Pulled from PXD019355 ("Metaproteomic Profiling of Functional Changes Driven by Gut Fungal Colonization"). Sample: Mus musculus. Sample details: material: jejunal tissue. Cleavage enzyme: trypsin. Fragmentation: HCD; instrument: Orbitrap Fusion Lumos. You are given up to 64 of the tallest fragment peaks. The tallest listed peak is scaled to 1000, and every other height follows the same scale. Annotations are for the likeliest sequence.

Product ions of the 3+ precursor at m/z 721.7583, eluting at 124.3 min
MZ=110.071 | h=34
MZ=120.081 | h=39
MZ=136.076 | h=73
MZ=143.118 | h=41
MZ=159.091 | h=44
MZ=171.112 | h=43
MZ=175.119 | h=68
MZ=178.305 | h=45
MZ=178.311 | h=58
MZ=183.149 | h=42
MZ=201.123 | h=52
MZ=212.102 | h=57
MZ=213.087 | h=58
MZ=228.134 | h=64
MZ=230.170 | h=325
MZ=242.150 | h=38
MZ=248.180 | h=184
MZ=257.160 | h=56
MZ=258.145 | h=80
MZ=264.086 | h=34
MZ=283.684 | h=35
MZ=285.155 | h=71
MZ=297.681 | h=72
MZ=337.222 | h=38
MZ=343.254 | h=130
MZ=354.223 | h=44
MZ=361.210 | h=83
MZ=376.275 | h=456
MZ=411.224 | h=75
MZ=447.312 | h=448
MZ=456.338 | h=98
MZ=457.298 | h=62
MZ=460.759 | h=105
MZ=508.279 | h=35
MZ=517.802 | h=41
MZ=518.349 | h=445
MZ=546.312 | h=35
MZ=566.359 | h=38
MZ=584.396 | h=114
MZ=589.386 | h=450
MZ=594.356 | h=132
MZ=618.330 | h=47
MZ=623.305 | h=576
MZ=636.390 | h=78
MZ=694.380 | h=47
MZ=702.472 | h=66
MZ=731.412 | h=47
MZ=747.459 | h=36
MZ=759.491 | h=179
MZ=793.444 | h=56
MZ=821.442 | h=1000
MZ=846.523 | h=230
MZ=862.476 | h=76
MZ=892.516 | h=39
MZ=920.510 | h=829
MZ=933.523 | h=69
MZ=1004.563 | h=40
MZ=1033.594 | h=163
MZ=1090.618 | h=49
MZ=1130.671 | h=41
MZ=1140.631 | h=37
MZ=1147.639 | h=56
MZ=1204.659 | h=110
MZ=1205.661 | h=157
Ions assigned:
120.081 immonium F
143.118 internal IG-CO
171.112 internal IG
201.123 internal IS
228.134 internal IGG
230.170 tag ion
242.150 internal GLA
258.145 internal GIS
285.155 internal IGGG
361.210 b1
376.275 y1
447.312 y2
508.279 b2
518.349 y3
589.386 y4
623.305 b3
702.472 y5
759.491 y6
793.444 a5
821.442 b5
846.523 y7
892.516 a6
920.510 b6
1033.594 b7
1090.618 b8
1130.671 y11
1147.639 b9
1204.659 b10
1205.661 b10 M+1
Best match: [TMT6plex]-MFDVVVIGGGISGLAAAK[TMT6plex], firm, 99%
Mods: a TMT 6/10/11-plex tag on the N-terminus and a TMT 6/10/11-plex tag on K18
Share of listed intensity explained: 73%
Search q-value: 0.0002
Specificity: one end was not made by the enzyme
Order not shown by the fragments: none